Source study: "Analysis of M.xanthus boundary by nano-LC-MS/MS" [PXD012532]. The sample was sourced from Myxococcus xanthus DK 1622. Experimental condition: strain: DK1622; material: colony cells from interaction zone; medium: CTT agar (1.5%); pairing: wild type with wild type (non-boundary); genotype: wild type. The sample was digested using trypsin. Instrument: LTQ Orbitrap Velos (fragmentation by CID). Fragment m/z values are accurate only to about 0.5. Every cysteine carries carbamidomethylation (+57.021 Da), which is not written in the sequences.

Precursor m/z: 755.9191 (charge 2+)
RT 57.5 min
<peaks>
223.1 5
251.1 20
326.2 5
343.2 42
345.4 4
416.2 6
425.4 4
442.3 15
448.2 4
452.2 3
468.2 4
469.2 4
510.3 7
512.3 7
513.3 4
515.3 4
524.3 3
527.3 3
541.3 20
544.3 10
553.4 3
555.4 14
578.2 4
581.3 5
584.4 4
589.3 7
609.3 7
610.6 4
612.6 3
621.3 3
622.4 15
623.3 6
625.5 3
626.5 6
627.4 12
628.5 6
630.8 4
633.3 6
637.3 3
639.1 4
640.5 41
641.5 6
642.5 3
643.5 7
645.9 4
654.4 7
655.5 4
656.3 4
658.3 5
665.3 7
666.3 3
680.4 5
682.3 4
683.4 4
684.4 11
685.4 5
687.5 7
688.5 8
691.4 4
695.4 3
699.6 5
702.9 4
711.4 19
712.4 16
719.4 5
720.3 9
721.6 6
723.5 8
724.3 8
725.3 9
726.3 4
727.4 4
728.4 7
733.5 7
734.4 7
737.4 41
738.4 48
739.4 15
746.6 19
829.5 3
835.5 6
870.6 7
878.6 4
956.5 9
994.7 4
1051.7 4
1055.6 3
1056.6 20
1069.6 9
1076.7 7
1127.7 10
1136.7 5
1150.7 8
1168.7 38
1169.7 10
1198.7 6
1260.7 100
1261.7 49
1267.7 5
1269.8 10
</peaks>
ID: IQAAAGEDTVLVPAR
Reliability: 99%
Modified residues: none; Molecular formula: C65H111N19O22; Theoretical neutral mass: 1509.8151 Da; Precursor mass error: +5.6 ppm; Matched intensity: 27%; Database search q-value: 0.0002; From protein: Lipoprotein (MXAN_3448, Q1D6S8); Position in protein: 287-301; Precursor neutral mass: 1509.824 Da; Residues the ladder does not order: I1-Q2, D8-T9, P13-R15
Peak assignments: 343.2 = y_3 | 442.3 = y_4 | 555.4 = y_5 | 654.4 = y_6 | 870.6 = y_8 | 1056.6 = y_10 | 1127.7 = y_11 | 1198.7 = y_12 | 1269.8 = y_13 | 512.3 = b_6 | 956.5 = b_10 | 1069.6 = b_11 | 1168.7 = b_12 | 326.2 = y_3-NH3 | 738.4 = b_8-H2O | 1150.7 = b_12-H2O | 728.4 = a_8 | 1169.7 = b_12 isotope